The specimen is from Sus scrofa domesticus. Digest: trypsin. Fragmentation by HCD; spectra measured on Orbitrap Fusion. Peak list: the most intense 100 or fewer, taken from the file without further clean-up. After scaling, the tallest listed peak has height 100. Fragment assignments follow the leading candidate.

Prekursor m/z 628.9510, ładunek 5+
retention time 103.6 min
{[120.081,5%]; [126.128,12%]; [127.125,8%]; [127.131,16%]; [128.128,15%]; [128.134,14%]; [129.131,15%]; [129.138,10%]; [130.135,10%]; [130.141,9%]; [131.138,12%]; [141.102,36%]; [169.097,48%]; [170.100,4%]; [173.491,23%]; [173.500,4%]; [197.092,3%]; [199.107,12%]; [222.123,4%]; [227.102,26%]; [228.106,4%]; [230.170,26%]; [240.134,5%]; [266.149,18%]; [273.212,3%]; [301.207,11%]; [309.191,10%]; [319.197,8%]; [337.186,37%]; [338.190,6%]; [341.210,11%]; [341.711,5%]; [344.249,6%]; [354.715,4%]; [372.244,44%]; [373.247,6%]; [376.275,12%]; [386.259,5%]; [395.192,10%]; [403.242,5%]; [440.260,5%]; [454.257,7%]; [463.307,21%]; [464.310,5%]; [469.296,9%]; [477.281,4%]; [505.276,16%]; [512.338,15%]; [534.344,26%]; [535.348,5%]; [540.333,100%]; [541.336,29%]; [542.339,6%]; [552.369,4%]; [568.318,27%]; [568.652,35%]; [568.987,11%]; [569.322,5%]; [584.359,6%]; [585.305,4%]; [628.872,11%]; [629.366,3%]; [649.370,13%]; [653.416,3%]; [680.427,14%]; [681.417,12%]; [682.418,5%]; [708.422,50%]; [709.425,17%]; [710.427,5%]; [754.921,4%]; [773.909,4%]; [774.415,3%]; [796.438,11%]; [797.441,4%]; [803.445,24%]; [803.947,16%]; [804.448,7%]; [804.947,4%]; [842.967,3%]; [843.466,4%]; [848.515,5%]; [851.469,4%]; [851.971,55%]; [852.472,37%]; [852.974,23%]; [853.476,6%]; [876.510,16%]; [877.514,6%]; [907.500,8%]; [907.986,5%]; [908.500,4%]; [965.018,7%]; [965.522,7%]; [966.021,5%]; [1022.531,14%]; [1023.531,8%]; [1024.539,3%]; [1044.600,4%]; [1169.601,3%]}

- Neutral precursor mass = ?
  3139.719 Da, the result of (m/z minus 1.00728) times 5.

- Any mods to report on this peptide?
  Yes (a TMT 6/10/11-plex tag on the N-terminus, a TMT 6/10/11-plex tag on K17 and a TMT 6/10/11-plex tag on K25).

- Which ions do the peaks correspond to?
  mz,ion
376.275,y1+ +K[+229.1629]
463.307,y2+ +S
534.344,y3+ +A
649.370,y4+ +D
796.438,y5+ +F
1022.531,y7+ +PE
754.921,y9++ +K[+229.1629]E
803.445,y10++ +P
851.971,y11++ +P
568.318,y11+++
965.018,y13++ +PE
301.207,b1+ +[+229.1629]-A
372.244,b2+ +A
469.296,b3+ +P
540.333,b4+ +A
708.422,b6+ +PA
876.510,b8+ +PA
1044.600,b10+ +PA
842.967,y11-H2O++
843.466,y11-NH3++
907.986,y12-NH3++
273.212,a1+
344.249,a2+
512.338,a4+
680.427,a6+
848.515,a8+
141.102,internal AP-CO
169.097,internal AP
199.107,internal PE-CO
227.102,internal PE
240.134,internal APA
266.149,internal PAP
337.186,internal APAP
395.192,internal PAPE
505.276,internal PAPAPA
552.369,internal PPK[+229.1629]
584.359,internal PK[+229.1629]E
907.500,internal PEPPK[+229.1629]E
120.081,immonium F
230.170,tag ion
126.128,tag reporter
127.125,tag reporter
127.131,tag reporter
128.128,tag reporter
128.134,tag reporter
129.131,tag reporter
129.138,tag reporter
130.135,tag reporter
130.141,tag reporter
131.138,tag reporter
170.100,internal AP M+1
228.106,internal PE M+1
338.190,internal APAP M+1
373.247,b2+ M+1
464.310,y2+ M+1
535.348,y3+ M+1
541.336,b4+ M+1
542.339,b4+ M+2
568.652,y11+++ M+1
568.987,y11+++ M+2
569.322,y11+++ M+3
709.425,b6+ M+1
710.427,b6+ M+2
797.441,y5+ M+1
803.947,y10++ M+1
804.448,y10++ M+2
804.947,y10++ M+3
852.472,y11++ M+1
852.974,y11++ M+2
853.476,y11++ M+3
877.514,b8+ M+1
908.500,internal PEPPK[+229.1629]E M+1
965.522,y13++ M+1
966.021,y13++ M+2
1023.531,y7+ M+1
1024.539,y7+ M+2

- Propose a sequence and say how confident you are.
  #1 [+229.1629]-AAPAPAPAPAPAPEPPK[+229.1629]EPEFDASK[+229.1629] 99%

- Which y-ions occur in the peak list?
  y1, y2, y3, y4, y5, y7, y9, y10, y11 and y13.

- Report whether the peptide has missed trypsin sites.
  It contains 1, located after K17.